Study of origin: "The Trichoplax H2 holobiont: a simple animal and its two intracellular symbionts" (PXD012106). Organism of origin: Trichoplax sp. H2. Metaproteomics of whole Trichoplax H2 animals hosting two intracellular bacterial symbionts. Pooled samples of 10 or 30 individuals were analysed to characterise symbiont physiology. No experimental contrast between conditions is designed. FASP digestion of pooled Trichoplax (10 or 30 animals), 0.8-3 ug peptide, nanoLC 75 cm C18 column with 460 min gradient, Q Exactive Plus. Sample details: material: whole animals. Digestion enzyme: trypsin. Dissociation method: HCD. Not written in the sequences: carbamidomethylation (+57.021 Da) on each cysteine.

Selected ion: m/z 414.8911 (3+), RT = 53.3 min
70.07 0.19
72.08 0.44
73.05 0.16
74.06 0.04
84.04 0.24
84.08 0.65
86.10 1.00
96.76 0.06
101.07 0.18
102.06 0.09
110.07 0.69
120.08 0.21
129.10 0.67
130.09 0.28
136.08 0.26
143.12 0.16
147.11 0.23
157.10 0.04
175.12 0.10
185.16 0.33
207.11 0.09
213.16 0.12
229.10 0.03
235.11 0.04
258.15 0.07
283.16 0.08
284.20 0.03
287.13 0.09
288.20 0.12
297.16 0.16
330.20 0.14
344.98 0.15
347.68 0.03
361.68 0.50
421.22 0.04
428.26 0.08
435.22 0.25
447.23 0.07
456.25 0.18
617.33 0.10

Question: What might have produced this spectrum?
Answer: REGLHEFVQK (0.99)

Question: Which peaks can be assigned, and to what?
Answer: 86.10: immonium L/I; 110.07: immonium H; 129.10: y1-H2O; 84.08: immonium K-NH3; 361.68: b6 2+; 72.08: immonium V; 130.09: y1-NH3; 435.22: b7 2+; 84.04: immonium E-H2O; 147.11: y1; 120.08: immonium F; 456.25: b4; 101.07: immonium Q; 297.16: b5 2+; 102.06: immonium E; 428.26: a4; 258.15: y2-NH3; 74.06: y1 2+

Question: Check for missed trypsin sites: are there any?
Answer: n = 1; after R1.